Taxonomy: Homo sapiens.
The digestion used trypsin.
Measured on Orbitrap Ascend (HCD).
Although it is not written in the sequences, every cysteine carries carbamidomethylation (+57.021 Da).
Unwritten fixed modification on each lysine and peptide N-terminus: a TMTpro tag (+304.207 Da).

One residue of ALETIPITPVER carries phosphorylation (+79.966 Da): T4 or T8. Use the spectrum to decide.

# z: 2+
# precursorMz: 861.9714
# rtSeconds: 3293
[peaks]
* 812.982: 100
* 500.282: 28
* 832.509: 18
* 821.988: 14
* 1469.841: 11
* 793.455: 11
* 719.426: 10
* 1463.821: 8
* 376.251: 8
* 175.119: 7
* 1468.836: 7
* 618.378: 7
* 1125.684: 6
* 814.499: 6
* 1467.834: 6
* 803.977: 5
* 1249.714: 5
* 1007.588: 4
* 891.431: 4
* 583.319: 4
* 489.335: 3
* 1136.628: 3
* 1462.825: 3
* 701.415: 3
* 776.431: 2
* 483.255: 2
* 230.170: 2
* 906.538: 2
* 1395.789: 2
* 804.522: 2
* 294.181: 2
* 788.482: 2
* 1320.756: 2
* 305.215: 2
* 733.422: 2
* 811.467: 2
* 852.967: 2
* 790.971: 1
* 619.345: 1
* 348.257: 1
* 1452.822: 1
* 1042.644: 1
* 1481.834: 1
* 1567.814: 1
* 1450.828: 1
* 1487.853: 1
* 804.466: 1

T8 bears the modification, and the peptide is ALETIPIT[+79.9663]PVER. ion(s): b4 at 719.426, b5 at 832.509 and y7 at 891.431 | fits: T8 | does not fit: T4.

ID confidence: 0.99
Fragment ions: 175.119 = y1; 305.215 = intact tag; 348.257 = a1; 376.251 = b1; 483.255 = y4-NH3; 489.335 = b2; 500.282 = y4; 583.319 = y5-H3PO4; 618.378 = b3; 701.415 = b4-H2O; 719.426 = b4; 793.455 = y7-H3PO4; 812.982 = parent-H3PO4++; 814.499 = b5-H2O; 832.509 = b5; 852.967 = parent-H2O++; 891.431 = y7; 906.538 = y8-H3PO4; 1007.588 = y9-H3PO4; 1042.644 = b7; 1125.684 = b8-H3PO4; 1136.628 = y10-H3PO4; 1249.714 = y11-H3PO4